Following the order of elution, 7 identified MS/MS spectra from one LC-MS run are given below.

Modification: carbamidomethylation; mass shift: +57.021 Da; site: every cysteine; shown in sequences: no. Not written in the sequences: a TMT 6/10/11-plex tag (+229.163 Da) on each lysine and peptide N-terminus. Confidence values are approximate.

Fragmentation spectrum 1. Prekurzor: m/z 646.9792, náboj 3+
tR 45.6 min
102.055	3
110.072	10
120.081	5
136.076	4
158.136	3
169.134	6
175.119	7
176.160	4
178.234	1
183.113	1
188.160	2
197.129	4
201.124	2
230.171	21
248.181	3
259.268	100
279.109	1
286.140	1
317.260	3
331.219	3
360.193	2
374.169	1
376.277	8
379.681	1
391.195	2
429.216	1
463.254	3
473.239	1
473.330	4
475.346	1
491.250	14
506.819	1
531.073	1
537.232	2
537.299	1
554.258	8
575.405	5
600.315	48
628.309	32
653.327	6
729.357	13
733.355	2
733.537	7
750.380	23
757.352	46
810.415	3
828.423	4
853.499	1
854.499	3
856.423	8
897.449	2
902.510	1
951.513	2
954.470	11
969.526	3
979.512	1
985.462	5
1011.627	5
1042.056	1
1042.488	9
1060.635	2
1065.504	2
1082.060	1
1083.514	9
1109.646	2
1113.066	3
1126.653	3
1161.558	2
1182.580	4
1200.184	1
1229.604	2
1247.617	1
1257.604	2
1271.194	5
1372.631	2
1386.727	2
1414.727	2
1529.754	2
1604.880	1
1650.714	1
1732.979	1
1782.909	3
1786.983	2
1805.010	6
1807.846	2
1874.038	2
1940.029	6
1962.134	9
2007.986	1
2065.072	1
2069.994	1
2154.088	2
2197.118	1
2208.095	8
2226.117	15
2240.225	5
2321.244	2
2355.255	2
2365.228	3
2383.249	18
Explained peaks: 175.119 y1 +R, 391.195 y3 +SE, 554.258 y4 +Y, 653.327 y5 +V, 750.380 y6 +P, 897.449 y7 +F, 954.470 y8 +G, 1083.514 y9 +E, 1182.580 y10 +V, 331.219 b1 +T, 491.250 b2 +C, 628.309 b3 +H, 757.352 b4 +E, 856.423 b5 +V, 985.462 b6 +E, 1042.488 b7 +G, 374.169 y3-NH3, 537.232 y4-NH3, 733.355 y6-NH3, 1065.504 y9-H2O, 473.239 b2-H2O, 463.254 a2, 600.315 a3, 729.357 a4, 828.423 a5, 169.134 internal-PV-CO, 197.129 internal-PV, 286.140 internal-VEG, 360.193 internal-PVY, 102.055 immonium E, 110.072 immonium H, 120.081 immonium F, 136.076 immonium Y, 230.171 cleaved tag
Proposed sequence: TCHEVEGFPVYSER (99%)

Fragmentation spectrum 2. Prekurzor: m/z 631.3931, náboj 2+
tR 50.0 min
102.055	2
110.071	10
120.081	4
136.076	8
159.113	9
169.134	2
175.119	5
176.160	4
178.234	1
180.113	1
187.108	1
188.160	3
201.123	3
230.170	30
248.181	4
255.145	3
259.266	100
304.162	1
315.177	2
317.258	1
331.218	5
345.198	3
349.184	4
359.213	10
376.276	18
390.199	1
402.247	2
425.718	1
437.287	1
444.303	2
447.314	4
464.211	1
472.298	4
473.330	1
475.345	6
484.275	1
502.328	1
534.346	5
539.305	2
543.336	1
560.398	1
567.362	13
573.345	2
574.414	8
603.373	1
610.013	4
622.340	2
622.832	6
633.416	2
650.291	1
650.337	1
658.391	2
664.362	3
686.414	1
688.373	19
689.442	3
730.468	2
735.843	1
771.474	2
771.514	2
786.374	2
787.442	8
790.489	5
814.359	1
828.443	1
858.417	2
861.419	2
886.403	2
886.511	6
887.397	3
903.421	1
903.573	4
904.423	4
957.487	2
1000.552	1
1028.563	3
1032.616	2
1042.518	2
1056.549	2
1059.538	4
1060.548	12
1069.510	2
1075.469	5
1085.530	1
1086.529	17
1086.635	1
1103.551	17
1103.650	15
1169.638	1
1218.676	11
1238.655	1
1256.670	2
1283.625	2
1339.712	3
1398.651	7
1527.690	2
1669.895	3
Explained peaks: 376.276 y1 +K, 475.345 y2 +V, 574.414 y3 +V, 689.442 y4 +D, 790.489 y5 +T, 903.573 y6 +I, 359.213 b1 +E, 472.298 b2 +I, 573.345 b3 +T, 688.373 b4 +D, 787.442 b5 +V, 886.511 b6 +V, 331.218 a1, 444.303 a2, 102.055 immonium E, 230.170 cleaved tag
Proposed sequence: EITDVVK (99%)

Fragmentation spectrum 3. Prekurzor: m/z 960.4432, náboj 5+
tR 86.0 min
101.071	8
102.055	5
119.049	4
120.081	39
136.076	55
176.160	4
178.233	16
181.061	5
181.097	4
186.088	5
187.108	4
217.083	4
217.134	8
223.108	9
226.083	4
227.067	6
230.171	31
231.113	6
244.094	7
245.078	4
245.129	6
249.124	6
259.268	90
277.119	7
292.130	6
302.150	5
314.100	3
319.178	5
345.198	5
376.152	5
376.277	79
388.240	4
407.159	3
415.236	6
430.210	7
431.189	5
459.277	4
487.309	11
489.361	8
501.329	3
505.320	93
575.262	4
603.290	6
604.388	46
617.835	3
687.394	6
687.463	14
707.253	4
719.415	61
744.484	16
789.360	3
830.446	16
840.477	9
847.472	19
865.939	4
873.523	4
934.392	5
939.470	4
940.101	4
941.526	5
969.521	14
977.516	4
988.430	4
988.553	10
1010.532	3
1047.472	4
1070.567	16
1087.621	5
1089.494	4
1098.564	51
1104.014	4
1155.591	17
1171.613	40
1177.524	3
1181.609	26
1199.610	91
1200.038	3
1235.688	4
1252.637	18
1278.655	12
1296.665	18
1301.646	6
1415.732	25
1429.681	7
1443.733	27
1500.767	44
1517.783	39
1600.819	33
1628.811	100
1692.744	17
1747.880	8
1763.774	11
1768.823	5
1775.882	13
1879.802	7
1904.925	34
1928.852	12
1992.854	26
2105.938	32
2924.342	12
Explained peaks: 376.277 y1 +K, 505.320 y2 +E, 604.388 y3 +V, 719.415 y4 +D, 847.472 y5 +Q, 1010.532 y6 +Y, 345.198 b1 +D, 840.477 b5, 969.521 b6 +E, 1098.564 b7 +E, 1199.610 b8 +T, 1296.665 b9 +P, 1443.733 b10 +F, 1500.767 b11 +G, 1628.811 b12 +Q, 1775.882 b13 +F, 1904.925 b14 +E, 2924.342 b22, 487.309 y2-H2O, 830.446 y5-NH3, 415.236 y5-H2O^2+, 1181.609 b8-H2O, 1278.655 b9-H2O, 941.526 a6, 1070.567 a7, 1171.613 a8, 1415.732 a10, 1600.819 a12, 1747.880 a13, 186.088 internal-GQ, 217.083 internal-SE, 217.134 internal-PF-CO, 227.067 internal-DE-H2O, 244.094 internal-QD, 245.078 internal-DE, 245.129 internal-PF, 249.124 internal-FE-CO, 277.119 internal-FE, 292.130 internal-YQ, 302.150 internal-PFG, 376.152 internal-PYD, 407.159 internal-YQD, 430.210 internal-PFGQ, 707.253 internal-PYDSED, 101.071 immonium Q, 102.055 immonium E, 120.081 immonium F, 136.076 immonium Y, 230.171 cleaved tag
Proposed sequence: DRPIEEETPFGQFEFDDDEEIRAPYDSEDSYQDVEK (99%)

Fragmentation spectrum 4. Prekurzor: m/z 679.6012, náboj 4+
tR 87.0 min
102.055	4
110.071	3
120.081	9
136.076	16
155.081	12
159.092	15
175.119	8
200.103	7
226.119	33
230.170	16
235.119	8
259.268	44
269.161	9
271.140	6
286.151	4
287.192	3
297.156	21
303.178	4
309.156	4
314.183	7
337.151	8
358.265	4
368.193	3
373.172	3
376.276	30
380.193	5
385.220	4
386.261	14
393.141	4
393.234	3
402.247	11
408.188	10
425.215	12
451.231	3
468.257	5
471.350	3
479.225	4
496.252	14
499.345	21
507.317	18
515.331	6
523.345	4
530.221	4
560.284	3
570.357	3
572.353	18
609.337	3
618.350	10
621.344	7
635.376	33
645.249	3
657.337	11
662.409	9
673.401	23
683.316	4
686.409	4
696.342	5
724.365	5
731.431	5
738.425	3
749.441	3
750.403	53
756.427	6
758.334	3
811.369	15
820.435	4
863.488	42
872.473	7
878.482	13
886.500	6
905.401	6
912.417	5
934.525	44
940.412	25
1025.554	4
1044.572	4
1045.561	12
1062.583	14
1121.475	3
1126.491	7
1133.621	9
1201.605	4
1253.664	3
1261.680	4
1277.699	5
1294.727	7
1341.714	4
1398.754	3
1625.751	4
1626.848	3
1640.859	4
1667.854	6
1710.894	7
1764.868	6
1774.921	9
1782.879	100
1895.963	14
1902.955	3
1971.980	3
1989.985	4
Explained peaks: 175.119 y1 +R, 303.178 y2 +Q, 402.247 y3 +V, 515.331 y4 +I, 572.353 y5 +G, 673.401 y6 +T, 820.435 y7 +M(+15.99), 287.192 b1 +G, 386.261 b2 +V, 499.345 b3 +I, 662.409 b4 +Y, 749.441 b5 +S, 878.482 b6 +E, 1025.554 b7 +F, 1253.664 b9 +ID, 1667.854 b12 +REE, 1782.879 b13 +D, 1895.963 b14 +I, 286.151 y2-NH3, 385.220 y3-NH3, 1626.848 y14-CH4SO, 1902.955 y16-CH4SO, 1989.985 y17-CH4SO, 731.431 b5-H2O, 1764.868 b13-H2O, 358.265 a2, 471.350 a3, 530.221 internal-DREE, 102.055 immonium E, 120.081 immonium F, 136.076 immonium Y, 230.170 cleaved tag
Proposed sequence: GVIYSEFIDREEDIM(+15.99)TGIVQR (99%)

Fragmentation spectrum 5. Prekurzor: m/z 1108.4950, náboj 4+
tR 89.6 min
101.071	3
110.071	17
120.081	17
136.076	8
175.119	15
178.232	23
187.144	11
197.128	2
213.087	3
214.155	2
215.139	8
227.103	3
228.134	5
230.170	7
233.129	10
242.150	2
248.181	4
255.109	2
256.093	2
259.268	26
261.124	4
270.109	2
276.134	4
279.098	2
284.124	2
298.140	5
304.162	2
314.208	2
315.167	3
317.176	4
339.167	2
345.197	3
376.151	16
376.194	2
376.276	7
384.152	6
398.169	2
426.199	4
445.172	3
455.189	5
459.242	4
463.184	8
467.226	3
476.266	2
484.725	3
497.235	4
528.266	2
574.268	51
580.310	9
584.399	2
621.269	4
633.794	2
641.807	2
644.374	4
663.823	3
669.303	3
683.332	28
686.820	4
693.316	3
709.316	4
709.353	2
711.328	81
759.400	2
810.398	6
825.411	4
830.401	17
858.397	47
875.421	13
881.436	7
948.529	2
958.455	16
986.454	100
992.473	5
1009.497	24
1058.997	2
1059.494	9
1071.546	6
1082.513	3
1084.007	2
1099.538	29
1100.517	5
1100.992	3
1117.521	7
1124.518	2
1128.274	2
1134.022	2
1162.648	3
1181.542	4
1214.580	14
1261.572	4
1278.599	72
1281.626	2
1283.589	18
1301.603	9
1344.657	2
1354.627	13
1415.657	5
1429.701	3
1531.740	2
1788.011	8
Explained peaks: 175.119 y1 +R, 304.162 y2 +E, 467.226 y3 +Y, 580.310 y4 +L, 709.353 y5 +E, 810.398 y6 +T, 881.436 y7 +A, 1009.497 y8 +Q, 1124.518 y9 +D, 1181.542 y10 +G, 1278.599 y11 +P, 1415.657 y12 +H, 345.197 b1 +D, 459.242 b2 +N, 574.268 b3 +D, 711.328 b4 +H, 858.397 b5 +F, 986.454 b6 +Q, 1099.538 b7 +L, 992.473 y8-NH3, 1261.572 y11-NH3, 693.316 b4-H2O, 484.725 b6-H2O^2+, 1082.513 b7-NH3, 1283.589 b9-NH3, 641.807 b9-H2O^2+, 1354.627 b10-NH3, 683.332 a4, 830.401 a5, 958.455 a6, 1071.546 a7, 214.155 internal-QL-CO, 228.134 internal-LN, 233.129 internal-PY-CO, 242.150 internal-QL, 261.124 internal-PY, 270.109 internal-PGD, 276.134 internal-FQ, 279.098 internal-YD, 315.167 internal-LNS, 376.151 internal-PYD, 398.169 internal-PGDQ, 463.184 internal-PYDS, 101.071 immonium Q, 110.071 immonium H, 120.081 immonium F, 136.076 immonium Y, 230.170 cleaved tag
Proposed sequence: DNDHFQLNSAFPYDSWGELSAYDNHPGDQATELYER (99%)

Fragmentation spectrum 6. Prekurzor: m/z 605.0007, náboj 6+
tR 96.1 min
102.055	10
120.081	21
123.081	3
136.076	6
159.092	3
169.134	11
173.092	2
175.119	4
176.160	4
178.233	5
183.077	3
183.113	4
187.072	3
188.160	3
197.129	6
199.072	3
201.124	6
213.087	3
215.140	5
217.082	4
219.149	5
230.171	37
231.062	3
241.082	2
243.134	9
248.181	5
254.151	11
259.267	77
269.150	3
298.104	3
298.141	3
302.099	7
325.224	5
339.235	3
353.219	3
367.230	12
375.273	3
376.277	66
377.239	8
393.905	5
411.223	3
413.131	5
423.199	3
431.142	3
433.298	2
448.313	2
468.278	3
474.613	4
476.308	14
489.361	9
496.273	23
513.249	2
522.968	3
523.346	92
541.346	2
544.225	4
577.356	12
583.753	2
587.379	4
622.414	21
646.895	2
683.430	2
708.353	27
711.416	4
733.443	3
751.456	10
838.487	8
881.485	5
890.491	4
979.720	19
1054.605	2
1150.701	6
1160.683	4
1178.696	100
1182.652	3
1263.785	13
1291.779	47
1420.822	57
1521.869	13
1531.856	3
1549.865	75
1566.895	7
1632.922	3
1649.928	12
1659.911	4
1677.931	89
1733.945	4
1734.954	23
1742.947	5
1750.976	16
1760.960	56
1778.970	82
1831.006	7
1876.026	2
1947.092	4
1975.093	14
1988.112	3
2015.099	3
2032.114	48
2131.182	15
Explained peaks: 376.277 y1 +K, 523.346 y2 +F, 622.414 y3 +V, 751.456 y4 +E, 838.487 y5 +S, 367.230 b1 +H, 496.273 b2 +E, 708.353 b4 +PD, 411.223 b5^2+ +L, 1178.696 b6 +K, 1291.779 b7 +I, 1420.822 b8 +E, 1549.865 b9 +E, 1677.931 b10 +Q, 1778.970 b11 +T, 1876.026 b12 +P, 1975.093 b13 +V, 2032.114 b14 +G, 2131.182 b15 +V, 733.443 y4-H2O, 1160.683 b6-H2O, 1531.856 b9-H2O, 1659.911 b10-H2O, 1760.960 b11-H2O, 2015.099 b14-NH3, 339.235 a1, 468.278 a2, 1150.701 a6, 1263.785 a7, 1521.869 a9, 1649.928 a10, 1750.976 a11, 1947.092 a13, 169.134 internal-PV-CO, 183.113 internal-LS-H2O, 187.072 internal-AD, 197.129 internal-PV, 199.072 internal-SE-H2O, 201.124 internal-LS, 213.087 internal-PD, 215.140 internal-IE-CO, 217.082 internal-SE, 231.062 internal-DD, 243.134 internal-IE, 254.151 internal-PVG, 302.099 internal-ADD, 353.219 internal-PVGV, 431.142 internal-EADD, 683.430 internal-PDLK, 102.055 immonium E, 120.081 immonium F, 230.171 cleaved tag
Proposed sequence: HEPDLKIEEQTPVGVLEADDLSEVFK (99%)

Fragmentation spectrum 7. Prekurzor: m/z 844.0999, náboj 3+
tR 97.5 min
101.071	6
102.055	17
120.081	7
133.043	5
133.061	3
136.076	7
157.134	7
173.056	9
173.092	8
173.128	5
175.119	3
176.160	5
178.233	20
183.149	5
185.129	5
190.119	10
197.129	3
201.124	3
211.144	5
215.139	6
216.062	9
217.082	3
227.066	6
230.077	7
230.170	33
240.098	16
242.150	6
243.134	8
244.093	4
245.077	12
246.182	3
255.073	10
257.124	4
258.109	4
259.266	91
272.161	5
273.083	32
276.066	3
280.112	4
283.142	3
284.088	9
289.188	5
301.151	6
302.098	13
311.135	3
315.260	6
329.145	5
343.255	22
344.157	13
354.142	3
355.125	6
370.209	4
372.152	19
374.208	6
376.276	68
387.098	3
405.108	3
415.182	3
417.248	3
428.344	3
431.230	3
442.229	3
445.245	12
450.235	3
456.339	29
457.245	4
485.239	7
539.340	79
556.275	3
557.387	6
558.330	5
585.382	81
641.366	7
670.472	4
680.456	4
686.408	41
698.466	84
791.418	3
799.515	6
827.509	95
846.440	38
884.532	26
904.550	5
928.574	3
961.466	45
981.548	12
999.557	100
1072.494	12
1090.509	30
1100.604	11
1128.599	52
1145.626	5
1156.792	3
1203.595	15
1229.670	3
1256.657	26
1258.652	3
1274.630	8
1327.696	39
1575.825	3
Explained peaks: 376.276 y1 +K, 539.340 y2 +Y, 686.408 y3 +F, 846.440 y4 +C, 961.466 y5 +D, 1090.509 y6 +E, 1203.595 y7 +L, 1274.630 y8 +A, 343.255 b1 +L, 456.339 b2 +I, 585.382 b3 +E, 698.466 b4 +L, 827.509 b5 +E, 884.532 b6 +G, 999.557 b7 +D, 1128.599 b8 +E, 1256.657 b9 +Q, 1327.696 b10 +A, 1072.494 y6-H2O, 680.456 b4-H2O, 981.548 b7-H2O, 315.260 a1, 428.344 a2, 557.387 a3, 670.472 a4, 799.515 a5, 1100.604 a8, 157.134 internal-AL-CO, 173.056 internal-GD, 185.129 internal-AL, 215.139 internal-IE-CO, 217.082 internal-DE-CO, 227.066 internal-DE-H2O, 240.098 internal-EQ-H2O, 243.134 internal-IE, 245.077 internal-DE, 258.109 internal-EQ, 276.066 internal-DC, 284.088 internal-EGD-H2O, 302.098 internal-EGD, 311.135 internal-EQA-H2O, 329.145 internal-EQA, 387.098 internal-EDC-H2O, 405.108 internal-EDC, 415.182 internal-LEGD, 442.229 internal-EQAL, 101.071 immonium Q, 102.055 immonium E, 120.081 immonium F, 133.043 immonium C(cam), 136.076 immonium Y, 230.170 cleaved tag
Proposed sequence: LIELEGDEQALEDCFYK (99%)

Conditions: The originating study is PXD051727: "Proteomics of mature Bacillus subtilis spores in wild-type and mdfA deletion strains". The sample comes from Bacillus subtilis PY79. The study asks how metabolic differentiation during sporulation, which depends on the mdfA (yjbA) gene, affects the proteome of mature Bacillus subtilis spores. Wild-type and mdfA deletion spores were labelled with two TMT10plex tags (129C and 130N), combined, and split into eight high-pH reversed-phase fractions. Conditions of this sample: strain: PY79; material: mature spores; extract: high pH reversed-phase peptide fraction; fraction: 2. Peptides were generated by digestion with trypsin. Measurements were performed with Orbitrap Fusion as the instrument.